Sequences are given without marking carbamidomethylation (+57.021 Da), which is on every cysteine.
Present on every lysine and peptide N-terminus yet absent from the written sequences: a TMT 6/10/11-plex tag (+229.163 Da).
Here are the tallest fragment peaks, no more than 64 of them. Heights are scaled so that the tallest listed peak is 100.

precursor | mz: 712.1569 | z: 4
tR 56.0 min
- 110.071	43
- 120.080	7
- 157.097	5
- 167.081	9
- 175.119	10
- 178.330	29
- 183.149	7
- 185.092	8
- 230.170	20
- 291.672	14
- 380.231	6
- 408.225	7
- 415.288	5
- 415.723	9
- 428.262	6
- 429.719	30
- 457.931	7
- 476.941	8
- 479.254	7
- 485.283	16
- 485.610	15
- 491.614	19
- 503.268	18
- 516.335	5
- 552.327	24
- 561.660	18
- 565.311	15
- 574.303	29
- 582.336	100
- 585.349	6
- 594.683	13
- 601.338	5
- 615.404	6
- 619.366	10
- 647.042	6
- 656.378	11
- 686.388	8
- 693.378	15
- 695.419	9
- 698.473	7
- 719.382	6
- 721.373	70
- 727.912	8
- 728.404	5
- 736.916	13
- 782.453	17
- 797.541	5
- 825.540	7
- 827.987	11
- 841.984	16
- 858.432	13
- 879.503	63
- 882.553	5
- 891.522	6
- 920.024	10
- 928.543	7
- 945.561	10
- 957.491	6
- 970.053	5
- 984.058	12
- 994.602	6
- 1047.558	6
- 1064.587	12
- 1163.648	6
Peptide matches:
#1 SGEAFHVGKTPIVGQPSIPGGPVR: 0.99
Modified residues: only the fixed ones | Molecular formula: C123[13C]8H211N33[15N]2O35 | Precursor mass error: -1.1 ppm | Share of listed intensity explained: 79% | Cleavages seen: 17 of 23 | From protein: Alpha-2-HS-glycoprotein (AHSG, P12763) | Neutral mass: 2844.598 Da | Order not shown by the fragments: S1-E3, G8-K9, P11-I12, G21-V23
Matched peaks: 110.071 immonium H; 120.080 immonium F; 157.097 int(VG); 167.081 int(PS-H2O); 175.119 y1; 185.092 int(PS); 230.170 tag ion; 291.672 y6 2+; 408.225 int(PGGPV); 415.288 int(GK); 428.262 y4; 429.719 b6 2+; 457.931 b9 3+; 479.254 b7 2+; 485.283 y5; 491.614 b10 3+; 503.268 b3; 516.335 int(GKT); 561.660 b12 3+; 565.311 y6-NH3; 574.303 b4; 582.336 y6; 594.683 b13 3+; 615.404 int(VGKT); 656.378 b15 3+; 686.388 b9 2+; 693.378 a5; 695.419 y7; 721.373 b5; 727.912 b10-H2O 2+; 728.404 b10-NH3 2+; 736.916 b10 2+; 782.453 y8; 841.984 b12 2+; 858.432 b6; 879.503 y9; 891.522 b13 2+; 920.024 b14 2+; 957.491 b7; 984.058 b15 2+; 994.602 y18 2+; 1047.558 y11-NH3; 1064.587 y11; 1163.648 y12

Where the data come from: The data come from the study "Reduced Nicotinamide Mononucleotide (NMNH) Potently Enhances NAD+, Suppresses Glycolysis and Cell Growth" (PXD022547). Sample: Homo sapiens. Recorded for this sample: material: cultured cells. The proteins were cleaved with trypsin. Fragmentation by HCD; spectra measured on Orbitrap Fusion Lumos.